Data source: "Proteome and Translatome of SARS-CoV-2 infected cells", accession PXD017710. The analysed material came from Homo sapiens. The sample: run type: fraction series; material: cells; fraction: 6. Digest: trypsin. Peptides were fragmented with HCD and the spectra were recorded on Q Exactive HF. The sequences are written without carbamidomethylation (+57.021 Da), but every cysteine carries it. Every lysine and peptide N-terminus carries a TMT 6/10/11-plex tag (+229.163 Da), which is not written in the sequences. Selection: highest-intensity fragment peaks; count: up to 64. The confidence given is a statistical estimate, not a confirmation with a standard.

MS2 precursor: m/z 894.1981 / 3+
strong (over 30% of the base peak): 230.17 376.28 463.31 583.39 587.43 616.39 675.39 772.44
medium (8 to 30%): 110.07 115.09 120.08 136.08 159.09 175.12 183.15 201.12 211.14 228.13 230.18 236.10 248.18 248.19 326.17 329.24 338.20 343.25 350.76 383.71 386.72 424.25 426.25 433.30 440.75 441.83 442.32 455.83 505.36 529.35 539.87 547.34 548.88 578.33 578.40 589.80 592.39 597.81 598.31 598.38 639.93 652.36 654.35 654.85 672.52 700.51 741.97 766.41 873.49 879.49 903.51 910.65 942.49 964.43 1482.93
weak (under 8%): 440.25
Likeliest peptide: KIPIVSSLADPLDTPPDSK
Assignment confidence: 0.99
Precursor error: +2.1 ppm; Order not fixed by the main ion series: P3-I4, L8-D10, P11-D13
Peak labels: intact tag = 230.17, y5 = 772.44, y2 = 463.31, b1 = 587.43, y4 = 675.39, b7-18^2+ = 583.39, y1 = 376.28, b4^2+ = 455.83, b2 = 700.51, b7^2+ = 592.39, b6^2+ = 548.88, b10^2+ = 741.97, b5^2+ = 505.36, internal-IP-28 = 183.15, y6 = 873.49, internal-DPL = 326.17, y5^2+ = 386.72, b2^2+ = 350.76, internal-IP = 211.14, y3 = 578.33, b4 = 910.65, b8-18^2+ = 639.93, b6-18^2+ = 539.87, y4^2+ = 338.20, internal-SL = 201.12, a2 = 672.52, b10 = 1482.93
Probable second peptide in the scan: GHLDNISNNLLIGAINIENGK/3 at m/z 893.17, with b2 = 424.25, y2 = 433.30, y3 = 547.34, b4 = 652.36, b5 = 766.41, b6 = 879.49, y6 = 903.51